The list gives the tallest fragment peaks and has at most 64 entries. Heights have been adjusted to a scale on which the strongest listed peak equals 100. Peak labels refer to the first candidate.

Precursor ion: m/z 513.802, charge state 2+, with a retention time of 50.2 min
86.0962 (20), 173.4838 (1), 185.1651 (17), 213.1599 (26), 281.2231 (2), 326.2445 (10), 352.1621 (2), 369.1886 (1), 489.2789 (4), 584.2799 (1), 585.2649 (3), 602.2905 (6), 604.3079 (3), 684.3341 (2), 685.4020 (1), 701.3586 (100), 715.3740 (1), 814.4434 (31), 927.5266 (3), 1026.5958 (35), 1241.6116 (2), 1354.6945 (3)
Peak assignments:
- 489.2789: y4
- 604.3079: y5 +D
- 701.3586: y6 +P
- 814.4434: y7 +I
- 927.5266: y8 +L
- 213.1599: b2 +VL
- 326.2445: b3 +I
- 684.3341: y6-NH3
- 185.1651: a2
- 1026.5958: prec
- 369.1886: internal-PDR
- 584.2799: internal-PDRTN
- 86.0962: imm L/I
First choice: VLIPDRTNV [very high]
PTMs: none
Matched intensity: 92%
Bond coverage: 5 of 8
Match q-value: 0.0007
From protein: Protein mono-ADP-ribosyltransferase TIPARP (TIPARP, Q7Z3E1)
Location: 109-117
Observed mass: 1025.589 Da
Residues whose order the peaks leave open: R6-V9

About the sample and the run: The material is from Homo sapiens. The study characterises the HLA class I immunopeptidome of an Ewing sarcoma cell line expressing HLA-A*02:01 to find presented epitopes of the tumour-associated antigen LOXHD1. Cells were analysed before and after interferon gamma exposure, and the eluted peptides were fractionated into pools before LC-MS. Conditions of this sample: run type: fraction series; strain: SK-N-MC expressing HLA-A*02:01; material: cells; health: Ewing sarcoma; treatment: untreated; extract: HLA class I peptides (bb7.2 immunoprecipitation); fraction: 6. No protease was used to prepare these peptides. Instrument | Orbitrap Fusion.